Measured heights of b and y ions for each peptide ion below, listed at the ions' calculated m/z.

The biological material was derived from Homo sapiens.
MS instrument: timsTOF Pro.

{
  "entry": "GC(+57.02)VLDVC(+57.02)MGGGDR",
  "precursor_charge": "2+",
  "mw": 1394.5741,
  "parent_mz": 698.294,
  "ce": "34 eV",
  "peaks": [[218.059, 24, "b2+"], [317.128, 42, "b3+"], [347.167, 10, "y3+"], [404.189, 15, "y4+"], [430.212, 11, "b4+"], [461.210, 36, "y5+"], [545.239, 33, "b5+"], [592.251, 18, "y6+"], [644.307, 20, "b6+"], [752.281, 93, "y7+"], [804.338, 6, "b7+"], [851.350, 76, "y8+"], [935.378, 7, "b8+"], [966.377, 74, "y9+"], [992.400, 9, "b9+"], [1079.461, 100, "y10+"], [1178.529, 26, "y11+"]]
}

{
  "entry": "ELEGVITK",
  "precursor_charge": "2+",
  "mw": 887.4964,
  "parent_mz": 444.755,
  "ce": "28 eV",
  "peaks": [[361.245, 80, "y3+"], [460.313, 93, "y4+"], [517.334, 70, "y5+"], [646.377, 100, "y6+"], [759.461, 71, "y7+"]]
}

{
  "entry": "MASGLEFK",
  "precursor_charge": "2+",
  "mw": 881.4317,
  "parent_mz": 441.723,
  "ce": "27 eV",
  "peaks": [[294.181, 100, "y2+"], [423.224, 89, "y3+"], [593.329, 83, "y5+"], [680.361, 66, "y6+"], [736.333, 87, "b7+"], [751.398, 94, "y7+"]]
}

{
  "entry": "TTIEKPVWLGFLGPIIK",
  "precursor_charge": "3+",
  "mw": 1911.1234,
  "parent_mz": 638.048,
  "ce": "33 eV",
  "peaks": [[260.197, 35, "y2+"], [470.334, 24, "y4+"], [478.266, 36, "b8++"], [527.355, 100, "y5+"], [640.439, 25, "y6+"], [670.377, 35, "b6+"], [670.410, 36, "y12++"], [734.458, 23, "y13++"], [769.445, 19, "b7+"], [770.432, 23, "b14++"], [787.508, 20, "y7+"], [844.529, 31, "y8+"], [855.521, 41, "y15++"], [955.525, 15, "b8+"], [1143.693, 23, "y10+"], [1339.814, 37, "y12+"]]
}

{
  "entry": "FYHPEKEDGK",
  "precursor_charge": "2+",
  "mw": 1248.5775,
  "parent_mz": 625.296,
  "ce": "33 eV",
  "peaks": [[311.139, 18, "b2+"], [448.198, 94, "b3+"], [448.204, 25, "y4+"], [576.299, 22, "y5+"], [674.293, 27, "b5+"], [802.388, 81, "b6+"], [802.394, 100, "y7+"], [939.453, 50, "y8+"], [1046.458, 32, "b8+"], [1103.479, 25, "b9+"]]
}

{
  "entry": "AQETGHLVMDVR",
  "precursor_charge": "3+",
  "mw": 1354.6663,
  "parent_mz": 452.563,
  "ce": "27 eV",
  "peaks": [[274.187, 25, "y2+"], [430.193, 32, "b4+"], [435.237, 63, "y7++"], [463.747, 54, "y8++"], [514.271, 40, "y9++"], [520.255, 42, "y4+"], [578.793, 47, "y10++"], [619.323, 38, "y5+"], [624.274, 22, "b6+"], [732.407, 100, "y6+"], [869.466, 16, "y7+"], [926.488, 56, "y8+"], [1027.535, 33, "y9+"]]
}

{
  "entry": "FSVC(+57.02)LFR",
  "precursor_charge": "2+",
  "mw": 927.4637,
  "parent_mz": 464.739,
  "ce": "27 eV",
  "peaks": [[235.108, 30, "b2+"], [322.187, 13, "y2+"], [435.271, 12, "y3+"], [595.302, 40, "y4+"], [607.291, 22, "b5+"], [694.370, 26, "y5+"], [781.403, 100, "y6+"]]
}

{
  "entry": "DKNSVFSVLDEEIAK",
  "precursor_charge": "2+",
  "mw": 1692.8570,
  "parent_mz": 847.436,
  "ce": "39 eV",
  "peaks": [[358.172, 6, "b3+"], [445.204, 100, "b4+"], [460.277, 38, "y4+"], [544.273, 39, "b5+"], [589.319, 49, "y5+"], [691.341, 30, "b6+"], [704.346, 55, "y6+"], [778.373, 40, "b7+"], [817.430, 25, "y7+"], [916.499, 36, "y8+"], [1003.531, 22, "y9+"], [1105.552, 26, "b10+"], [1150.599, 28, "y10+"], [1336.699, 35, "y12+"], [1450.742, 28, "y13+"]]
}